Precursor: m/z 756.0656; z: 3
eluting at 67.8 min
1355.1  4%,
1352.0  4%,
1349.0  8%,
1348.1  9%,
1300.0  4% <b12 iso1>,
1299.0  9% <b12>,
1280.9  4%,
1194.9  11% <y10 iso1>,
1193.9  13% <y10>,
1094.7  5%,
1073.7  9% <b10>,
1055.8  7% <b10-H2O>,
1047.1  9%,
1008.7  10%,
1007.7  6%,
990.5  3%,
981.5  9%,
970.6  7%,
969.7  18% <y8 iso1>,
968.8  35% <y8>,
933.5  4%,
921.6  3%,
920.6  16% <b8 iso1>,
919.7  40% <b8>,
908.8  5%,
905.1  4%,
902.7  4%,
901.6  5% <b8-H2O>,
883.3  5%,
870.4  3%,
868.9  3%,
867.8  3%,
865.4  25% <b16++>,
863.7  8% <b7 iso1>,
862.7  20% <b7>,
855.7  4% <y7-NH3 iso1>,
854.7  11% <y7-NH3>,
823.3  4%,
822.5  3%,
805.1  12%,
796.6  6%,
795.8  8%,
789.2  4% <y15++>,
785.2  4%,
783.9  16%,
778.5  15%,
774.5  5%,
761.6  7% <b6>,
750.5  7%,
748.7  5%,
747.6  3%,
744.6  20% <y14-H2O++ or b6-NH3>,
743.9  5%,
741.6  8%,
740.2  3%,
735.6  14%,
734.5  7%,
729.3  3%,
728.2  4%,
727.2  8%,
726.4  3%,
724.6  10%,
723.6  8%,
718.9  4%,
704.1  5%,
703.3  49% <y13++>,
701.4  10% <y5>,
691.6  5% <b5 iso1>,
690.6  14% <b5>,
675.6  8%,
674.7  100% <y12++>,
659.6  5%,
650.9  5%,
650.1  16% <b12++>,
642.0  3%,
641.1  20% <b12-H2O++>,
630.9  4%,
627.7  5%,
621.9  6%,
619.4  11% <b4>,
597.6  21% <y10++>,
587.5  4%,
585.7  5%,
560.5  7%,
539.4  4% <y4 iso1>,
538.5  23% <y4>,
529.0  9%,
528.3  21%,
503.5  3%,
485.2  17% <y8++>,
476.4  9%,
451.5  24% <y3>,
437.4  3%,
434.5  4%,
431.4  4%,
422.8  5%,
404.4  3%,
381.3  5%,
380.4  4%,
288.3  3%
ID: (tmtpro)-EGAGAATGPGPQPGLYSYIR
Reliability: near certain, 99%
PTMs: a TMTpro tag on the N-terminus; Elemental formula: C95[13C]7H157N25[15N]2O31; Calculated mass: 2265.1714 Da; Precursor mass error: +1.6 ppm; Explained intensity: 58%; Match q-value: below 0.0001; Taxon: Homo sapiens; Neutral mass: 2265.175 Da; Order not fixed by the main ion series: E1-G4, P9-G10, P11-Q12, P13-L15, Y18-R20

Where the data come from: The sample originates from Homo sapiens. Sample conditions: strain: Ramos; material: cells. Proteins were proteolysed with trypsin. The data were collected using CID fragmentation. Fragments were measured at unit resolution, so match them within 0.5 m/z.